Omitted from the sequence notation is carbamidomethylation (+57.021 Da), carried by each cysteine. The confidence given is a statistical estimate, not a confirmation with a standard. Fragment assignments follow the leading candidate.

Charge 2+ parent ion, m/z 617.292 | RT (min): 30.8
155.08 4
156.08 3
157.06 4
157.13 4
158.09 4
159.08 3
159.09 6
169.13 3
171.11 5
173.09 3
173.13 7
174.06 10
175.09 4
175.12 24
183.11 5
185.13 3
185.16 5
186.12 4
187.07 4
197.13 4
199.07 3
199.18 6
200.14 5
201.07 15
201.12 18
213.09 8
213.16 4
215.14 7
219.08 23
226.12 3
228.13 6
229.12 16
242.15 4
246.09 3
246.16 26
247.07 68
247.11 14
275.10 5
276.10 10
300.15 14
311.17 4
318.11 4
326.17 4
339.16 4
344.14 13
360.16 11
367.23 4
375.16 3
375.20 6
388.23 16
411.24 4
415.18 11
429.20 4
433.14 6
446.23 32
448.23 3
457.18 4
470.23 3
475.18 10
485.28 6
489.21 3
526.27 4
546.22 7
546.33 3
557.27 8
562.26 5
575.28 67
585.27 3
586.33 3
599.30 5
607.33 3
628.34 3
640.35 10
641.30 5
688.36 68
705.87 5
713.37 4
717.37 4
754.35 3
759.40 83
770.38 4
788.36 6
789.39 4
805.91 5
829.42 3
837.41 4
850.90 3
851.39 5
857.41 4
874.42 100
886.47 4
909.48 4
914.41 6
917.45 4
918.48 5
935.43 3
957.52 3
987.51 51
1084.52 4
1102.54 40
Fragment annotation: 175.12 -> y(1); 246.16 -> y(2); 375.20 -> y(3); 446.23 -> y(4); 575.28 -> y(5); 688.36 -> y(6); 759.40 -> y(7); 874.42 -> y(8); 987.51 -> y(9); 1102.54 -> y(10); 247.07 -> b(2); 360.16 -> b(3); 475.18 -> b(4); 546.22 -> b(5); 158.09 -> y(1)-NH3; 557.27 -> y(5)-H2O; 1084.52 -> y(10)-H2O; 457.18 -> b(4)-H2O; 641.30 -> b(6)-H2O; 219.08 -> a(2); 157.13 -> internal-AL-CO; 159.08 -> internal-DA-CO; 185.13 -> internal-AL; 187.07 -> internal-DA; 201.12 -> internal-DL-CO; 229.12 -> internal-DL; 300.15 -> internal-LDA; 344.14 -> internal-DLD; 415.18 -> internal-DLDA
Top candidate: MDLDALEAEAR (99%)
PTMs: none | Formula: C50H84N14O20S | Backbone bonds with an ion: 10 of 10 | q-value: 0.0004 | Order not fixed by the main ion series: none

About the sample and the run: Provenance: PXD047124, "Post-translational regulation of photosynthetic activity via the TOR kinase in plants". The specimen is from Nicotiana benthamiana. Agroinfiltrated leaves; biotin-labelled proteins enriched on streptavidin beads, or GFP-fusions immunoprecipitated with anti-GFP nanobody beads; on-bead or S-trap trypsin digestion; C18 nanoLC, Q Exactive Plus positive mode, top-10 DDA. Protease for the digest: trypsin. Fragmentation type: HCD.